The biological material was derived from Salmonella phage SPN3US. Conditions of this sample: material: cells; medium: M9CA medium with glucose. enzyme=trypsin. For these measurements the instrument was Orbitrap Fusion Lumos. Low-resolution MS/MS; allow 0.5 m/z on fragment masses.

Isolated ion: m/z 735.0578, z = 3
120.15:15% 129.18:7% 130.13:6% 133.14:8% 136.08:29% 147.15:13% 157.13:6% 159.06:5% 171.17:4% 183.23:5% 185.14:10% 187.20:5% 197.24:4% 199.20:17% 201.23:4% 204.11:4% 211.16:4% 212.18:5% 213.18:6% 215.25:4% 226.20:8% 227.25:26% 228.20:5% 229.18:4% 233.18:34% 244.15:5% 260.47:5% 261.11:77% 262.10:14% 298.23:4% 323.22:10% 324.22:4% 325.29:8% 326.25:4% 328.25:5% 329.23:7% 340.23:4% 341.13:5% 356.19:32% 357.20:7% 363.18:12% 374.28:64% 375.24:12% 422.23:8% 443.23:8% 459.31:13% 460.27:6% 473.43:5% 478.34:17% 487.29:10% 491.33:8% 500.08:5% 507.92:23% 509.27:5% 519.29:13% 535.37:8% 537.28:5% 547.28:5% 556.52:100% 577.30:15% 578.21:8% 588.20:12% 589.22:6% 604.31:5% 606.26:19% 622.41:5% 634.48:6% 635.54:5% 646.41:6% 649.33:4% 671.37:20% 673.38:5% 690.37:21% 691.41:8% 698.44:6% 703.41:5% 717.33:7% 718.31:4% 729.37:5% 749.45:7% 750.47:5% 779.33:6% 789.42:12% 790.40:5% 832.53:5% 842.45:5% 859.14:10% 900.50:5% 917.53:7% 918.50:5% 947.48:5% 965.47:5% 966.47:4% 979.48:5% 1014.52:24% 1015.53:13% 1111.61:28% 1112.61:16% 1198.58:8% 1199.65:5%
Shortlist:
  LFLIPEEYSPPQVLVDTDK (99%)
Modified residues: none
Mass error: +2.5 ppm
Explained intensity: 60%
Cleavages seen: 15 of 18
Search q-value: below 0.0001
Residues whose order the peaks leave open: L1-F2, P5-E7
Fragment matches: [(120.15, "imm F"), (136.08, "imm Y"), (147.15, "y1"), (233.18, "a2"), (261.11, "b2"), (262.10, "y2"), (356.19, "b3-H2O"), (357.20, "b3-H2O isotope"), (363.18, "y3"), (374.28, "b3"), (375.24, "b3 isotope"), (459.31, "a4 or y8++"), (478.34, "y4"), (487.29, "b4"), (507.92, "y9++"), (556.52, "y10++"), (577.30, "y5"), (578.21, "y5 isotope"), (690.37, "y6"), (691.41, "y6 isotope"), (789.42, "y7"), (790.40, "y7 isotope"), (842.45, "b7"), (859.14, "y15++"), (900.50, "y8-NH3"), (917.53, "y8"), (918.50, "y8 isotope"), (1014.52, "y9"), (1015.53, "y9 isotope"), (1111.61, "y10"), (1112.61, "y10 isotope"), (1198.58, "y11"), (1199.65, "y11 isotope")]